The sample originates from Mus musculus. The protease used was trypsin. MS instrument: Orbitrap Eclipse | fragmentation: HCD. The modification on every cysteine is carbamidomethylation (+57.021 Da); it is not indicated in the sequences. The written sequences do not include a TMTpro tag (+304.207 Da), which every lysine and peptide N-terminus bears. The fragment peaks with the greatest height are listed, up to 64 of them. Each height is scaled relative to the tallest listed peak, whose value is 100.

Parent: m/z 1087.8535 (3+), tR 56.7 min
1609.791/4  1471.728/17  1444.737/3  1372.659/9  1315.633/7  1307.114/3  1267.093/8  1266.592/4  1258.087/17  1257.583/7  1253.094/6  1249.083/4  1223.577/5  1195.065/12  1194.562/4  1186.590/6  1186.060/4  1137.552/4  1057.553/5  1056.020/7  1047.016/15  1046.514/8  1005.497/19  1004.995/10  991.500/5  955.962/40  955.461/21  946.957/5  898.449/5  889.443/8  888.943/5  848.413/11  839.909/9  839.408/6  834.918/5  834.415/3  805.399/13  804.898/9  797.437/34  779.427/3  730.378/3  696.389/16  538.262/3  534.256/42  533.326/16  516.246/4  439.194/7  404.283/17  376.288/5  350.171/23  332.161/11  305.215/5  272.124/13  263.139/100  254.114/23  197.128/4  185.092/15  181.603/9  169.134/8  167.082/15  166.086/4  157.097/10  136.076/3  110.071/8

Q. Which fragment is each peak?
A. 166.086 is y1+, 263.139 is y2+, 350.171 is y3+, 534.256 is y5+, 730.378 is y7+, 404.283 is b1+, 533.326 is b2+, 696.389 is b3+, 797.437 is b4+, 1057.553 is b6+, 1186.590 is b7+, 1315.633 is b8+, 1372.659 is b9+, 1471.728 is b10+, 804.898 is b11++, 848.413 is b12++, 955.461 is b14++, 1004.995 is b15++, 1194.562 is b18++, 1266.592 is b20++, 332.161 is y3-H2O+, 516.246 is y5-H2O+, 779.427 is b4-H2O+, 839.408 is b12-H2O++, 888.943 is b13-H2O++, 1046.514 is b16-H2O++, 1257.583 is b20-H2O++, 376.288 is a1+, 157.097 is int. GV, 167.082 is int. SP-H2O, 169.134 is int. PV-CO, 185.092 is int. SP, 197.128 is int. PV, 254.114 is int. PSS-H2O, 272.124 is int. PSS, 439.194 is int. HSVD, 110.071 is imm H, 136.076 is imm Y, 305.215 is tag ion, 805.399 is b11++ isotope, 839.909 is b12-H2O++ isotope, 889.443 is b13-H2O++ isotope, 955.962 is b14++ isotope, 1005.497 is b15++ isotope, 1047.016 is b16-H2O++ isotope, 1258.087 is b20-H2O++ isotope, 1267.093 is b20++ isotope

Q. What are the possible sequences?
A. VEYTPYEEGVHSVDVTYDGSPVPSSPF (99%)